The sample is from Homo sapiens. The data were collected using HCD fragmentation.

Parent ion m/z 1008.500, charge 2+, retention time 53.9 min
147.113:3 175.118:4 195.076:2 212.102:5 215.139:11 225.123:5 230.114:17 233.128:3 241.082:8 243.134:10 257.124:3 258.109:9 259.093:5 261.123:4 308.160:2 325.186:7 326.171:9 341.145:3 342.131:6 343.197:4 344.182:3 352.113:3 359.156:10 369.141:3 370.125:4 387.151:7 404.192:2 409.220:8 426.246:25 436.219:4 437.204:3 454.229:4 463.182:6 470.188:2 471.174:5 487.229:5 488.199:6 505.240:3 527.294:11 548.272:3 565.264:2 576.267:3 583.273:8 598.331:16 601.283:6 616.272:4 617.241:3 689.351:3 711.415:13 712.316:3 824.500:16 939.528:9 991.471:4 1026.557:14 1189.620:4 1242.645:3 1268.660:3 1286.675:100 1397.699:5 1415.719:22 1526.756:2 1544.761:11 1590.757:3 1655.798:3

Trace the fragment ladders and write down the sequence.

Precursor record: m/z 1008.500 | charge 2+ | neutral mass 2014.985 Da.

y ladder as read from the C-terminus, with water plus a proton (19.018) as the base:
y1 175.118: +156.100 = R
y 426.246: +251.128 = a gap, left open
y 527.294: +101.048 = T
y 598.331: +71.037 = A
y 711.415: +113.084 = L/I
y 824.500: +113.085 = L/I
y 939.528: +115.028 = D
y 1026.557: +87.029 = S
y 1189.620: +163.063 = Y
y 1286.675: +97.055 = P
y 1415.719: +129.044 = E
y 1544.761: +129.042 = E
From the final y ion to the full peptide (MH+): 471.23 = a gap, left open

Reading from the N-terminal end, the b series starts at a proton (1.007):
b2 243.134: +242.127 = a gap that could be E + L/I, or K + N
b3 344.182: +101.048 = T
b5 601.283: +257.101 = a gap that could be A + W, or C(+57.02) + P, or E + Q
b 1590.757: +989.474 = a gap, left open

Given the precursor mass, the b ion at 344.182 and the y ion at 1544.761 break bonds that are 128.06 apart: Q

From these steps alone: (242.127 Da)TQEEPYSDLLAT(251.128 Da)R. Mass does not tell L from I, so L stands for either.

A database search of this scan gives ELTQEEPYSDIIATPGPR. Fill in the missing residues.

Gap 242.127 -> EL (242.127)
Gap 251.128 -> PGP (251.127)
The whole peptide comes to 2014.985 Da, against 2014.985 measured.

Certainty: almost certain, 99%
Fragment assignments:
- y1, 175.118
- y4, 426.246
- y5, 527.294
- y6, 598.331
- y7, 711.415
- y8, 824.500
- y9, 939.528
- y10, 1026.557
- y11, 1189.620
- y12, 1286.675
- y13, 1415.719
- y14, 1544.761
- b2, 243.134
- b3, 344.182
- b5, 601.283
- b14, 1590.757
- y4-NH3, 409.220
- y12-H2O, 1268.660
- y13-H2O, 1397.699
- y14-H2O, 1526.756
- y15-NH3, 1655.798
- b2-H2O, 225.123
- b3-H2O, 326.171
- b4-H2O, 454.229
- b5-H2O, 583.273
- b6-H2O, 712.316
- a2, 215.139
- internal-TQ-H2O, 212.102
- internal-TQ, 230.114
- internal-PY-CO, 233.128
- internal-EE-H2O, 241.082
- internal-QE, 258.109
- internal-EE, 259.093
- internal-PY, 261.123
- internal-LTQ-H2O, 325.186
- internal-TQE-H2O, 341.145
- internal-LTQ, 343.197
- internal-TQE, 359.156
- internal-QEE-H2O, 369.141
- internal-QEE, 387.151
- internal-PYSD, 463.182
- internal-TQEE, 488.199
- internal-PYSDI, 576.267
- internal-PYSDII, 689.351